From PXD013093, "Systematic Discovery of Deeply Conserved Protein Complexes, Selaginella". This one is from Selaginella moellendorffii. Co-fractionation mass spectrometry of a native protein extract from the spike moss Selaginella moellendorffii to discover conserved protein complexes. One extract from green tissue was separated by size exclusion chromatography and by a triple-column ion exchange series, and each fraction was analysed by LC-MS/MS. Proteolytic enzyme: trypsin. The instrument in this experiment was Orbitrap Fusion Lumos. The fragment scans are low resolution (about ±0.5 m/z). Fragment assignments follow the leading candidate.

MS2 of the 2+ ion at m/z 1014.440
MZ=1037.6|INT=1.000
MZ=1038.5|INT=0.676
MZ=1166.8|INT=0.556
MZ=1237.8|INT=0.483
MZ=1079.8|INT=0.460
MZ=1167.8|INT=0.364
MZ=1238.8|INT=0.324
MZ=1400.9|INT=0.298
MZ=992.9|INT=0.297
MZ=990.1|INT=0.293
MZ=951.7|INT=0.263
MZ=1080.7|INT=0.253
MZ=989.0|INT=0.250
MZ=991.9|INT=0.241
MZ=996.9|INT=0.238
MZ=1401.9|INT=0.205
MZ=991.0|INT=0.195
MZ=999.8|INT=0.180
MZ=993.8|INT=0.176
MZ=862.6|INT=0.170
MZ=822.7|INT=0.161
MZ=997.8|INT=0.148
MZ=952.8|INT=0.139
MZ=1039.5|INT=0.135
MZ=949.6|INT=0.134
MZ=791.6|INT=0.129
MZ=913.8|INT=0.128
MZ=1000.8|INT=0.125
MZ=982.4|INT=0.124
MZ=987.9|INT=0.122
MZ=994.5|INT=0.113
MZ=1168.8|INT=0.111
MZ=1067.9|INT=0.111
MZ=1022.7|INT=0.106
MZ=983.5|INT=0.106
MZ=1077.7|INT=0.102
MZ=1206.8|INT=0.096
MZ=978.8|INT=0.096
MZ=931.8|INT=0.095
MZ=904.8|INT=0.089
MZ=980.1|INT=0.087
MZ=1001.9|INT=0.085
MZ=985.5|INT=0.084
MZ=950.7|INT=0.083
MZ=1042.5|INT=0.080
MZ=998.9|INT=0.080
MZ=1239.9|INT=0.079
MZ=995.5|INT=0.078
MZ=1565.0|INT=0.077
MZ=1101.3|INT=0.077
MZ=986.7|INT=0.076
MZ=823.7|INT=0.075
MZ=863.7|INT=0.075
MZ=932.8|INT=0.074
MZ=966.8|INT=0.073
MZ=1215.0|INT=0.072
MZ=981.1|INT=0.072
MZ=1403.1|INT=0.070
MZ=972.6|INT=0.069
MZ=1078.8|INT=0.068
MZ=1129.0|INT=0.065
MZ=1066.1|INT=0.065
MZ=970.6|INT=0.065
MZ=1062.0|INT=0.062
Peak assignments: [(822.7, "y6"), (951.7, "y7"), (1022.7, "y8"), (1079.8, "y9"), (1166.8, "y10"), (1237.8, "y11"), (1400.9, "y12"), (913.8, "y15++"), (791.6, "b6"), (862.6, "b7"), (949.6, "b8"), (1077.7, "b10"), (1206.8, "b11"), (823.7, "y6 isotope"), (863.7, "b7 isotope"), (950.7, "b8 isotope"), (952.8, "y7 isotope"), (1078.8, "b10 isotope"), (1080.7, "y9 isotope"), (1167.8, "y10 isotope"), (1238.8, "y11 isotope"), (1401.9, "y12 isotope")]
Leading candidate: MAFDYYASGAEDQW[+31.9898]TLK [more likely than not, 80%]